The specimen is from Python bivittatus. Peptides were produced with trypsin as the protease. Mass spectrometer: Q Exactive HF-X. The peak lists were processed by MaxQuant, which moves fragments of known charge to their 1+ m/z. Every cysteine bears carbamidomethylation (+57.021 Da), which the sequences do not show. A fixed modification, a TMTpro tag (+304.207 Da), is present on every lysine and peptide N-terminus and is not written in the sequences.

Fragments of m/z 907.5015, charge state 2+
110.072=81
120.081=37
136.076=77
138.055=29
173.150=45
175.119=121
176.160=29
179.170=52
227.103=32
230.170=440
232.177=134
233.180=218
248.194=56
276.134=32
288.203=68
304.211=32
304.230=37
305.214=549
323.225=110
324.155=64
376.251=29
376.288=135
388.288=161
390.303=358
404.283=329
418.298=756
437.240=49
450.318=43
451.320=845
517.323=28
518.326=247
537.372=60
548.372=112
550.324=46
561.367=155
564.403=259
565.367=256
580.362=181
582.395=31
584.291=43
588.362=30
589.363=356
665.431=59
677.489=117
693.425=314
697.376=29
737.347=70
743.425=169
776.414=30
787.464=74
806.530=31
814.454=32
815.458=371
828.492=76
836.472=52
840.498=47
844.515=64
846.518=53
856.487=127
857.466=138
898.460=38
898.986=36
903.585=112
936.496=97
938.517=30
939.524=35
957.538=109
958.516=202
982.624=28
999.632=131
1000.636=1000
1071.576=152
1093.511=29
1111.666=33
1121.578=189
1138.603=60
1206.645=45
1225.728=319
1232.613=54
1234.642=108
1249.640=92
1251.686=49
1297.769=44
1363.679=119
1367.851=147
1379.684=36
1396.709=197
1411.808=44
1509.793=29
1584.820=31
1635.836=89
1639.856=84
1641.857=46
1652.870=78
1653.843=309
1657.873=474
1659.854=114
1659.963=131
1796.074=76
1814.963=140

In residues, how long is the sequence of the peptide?
Length: 9 residues.

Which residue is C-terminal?
The residue is lysine (K).

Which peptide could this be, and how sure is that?
IFQYTNYEK
P(correct): 99%

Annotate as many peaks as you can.
y(1) +K: 451.320
y(2) +E: 580.362
y(3) +Y: 743.425
y(4) +N: 857.466
y(5) +T: 958.516
y(6) +Y: 1121.578
y(7) +Q: 1249.640
y(8) +F: 1396.709
b(1) +I: 418.298
b(2) +F: 565.367
b(3) +Q: 693.425
b(4) +Y: 856.487
b(5) +T: 957.538
b(6) +N: 1071.576
b(7) +Y: 1234.642
b(8) +E: 1363.679
y(7)-NH3: 1232.613
y(8)-NH3: 1379.684
b(5)-H2O: 939.524
a(1): 390.303
a(2): 537.372
a(3): 665.431
a(4): 828.492
a(7): 1206.645
p-NH3++: 898.986
imm(F): 120.081
imm(Y): 136.076
intact tag: 305.214

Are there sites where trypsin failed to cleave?
None.